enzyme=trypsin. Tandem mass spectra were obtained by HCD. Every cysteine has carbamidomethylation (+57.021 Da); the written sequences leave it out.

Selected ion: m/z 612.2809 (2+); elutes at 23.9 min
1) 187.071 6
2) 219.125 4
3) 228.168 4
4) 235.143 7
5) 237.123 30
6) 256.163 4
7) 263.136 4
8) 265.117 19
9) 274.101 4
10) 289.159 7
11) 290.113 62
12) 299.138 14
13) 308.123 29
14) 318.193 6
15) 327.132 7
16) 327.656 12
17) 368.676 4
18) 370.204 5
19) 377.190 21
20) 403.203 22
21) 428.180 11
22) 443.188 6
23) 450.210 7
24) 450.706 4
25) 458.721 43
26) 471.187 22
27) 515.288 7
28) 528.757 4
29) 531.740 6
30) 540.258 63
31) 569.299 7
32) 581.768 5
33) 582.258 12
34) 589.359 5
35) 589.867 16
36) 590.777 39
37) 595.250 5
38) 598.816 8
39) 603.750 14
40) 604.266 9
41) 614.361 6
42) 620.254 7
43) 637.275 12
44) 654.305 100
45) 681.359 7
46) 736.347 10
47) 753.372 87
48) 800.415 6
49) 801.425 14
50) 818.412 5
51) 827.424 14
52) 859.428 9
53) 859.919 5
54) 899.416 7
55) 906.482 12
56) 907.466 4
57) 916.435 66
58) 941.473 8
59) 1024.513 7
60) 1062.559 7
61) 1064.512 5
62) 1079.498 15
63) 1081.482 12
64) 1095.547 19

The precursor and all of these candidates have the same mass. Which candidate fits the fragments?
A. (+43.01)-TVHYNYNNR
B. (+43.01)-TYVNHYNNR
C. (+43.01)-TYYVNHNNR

Which one? C, (+43.01)-TYYVNHNNR. b and y ions matched to peaks: 4 for A, 7 for B and 12 for C.

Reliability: 99%
Annotated peaks: 289.16: y2+ | 403.20: y3+ | 540.26: y4+ | 654.31: y5+ | 327.66: y5++ | 753.37: y6+ | 377.19: y6++ | 916.44: y7+ | 458.72: y7++ | 1079.50: y8+ | 308.12: b2+ | 471.19: b3+ | 637.28: y5-NH3+ | 736.35: y6-NH3+ | 368.68: y6-NH3++ | 899.42: y7-NH3+ | 450.21: y7-NH3++ | 531.74: y8-NH3++ | 290.11: b2-H2O+ | 443.19: a3+ | 235.14: int(YV-CO) | 263.14: int(YV) | 299.14: int(YY-CO) | 327.13: int(YY)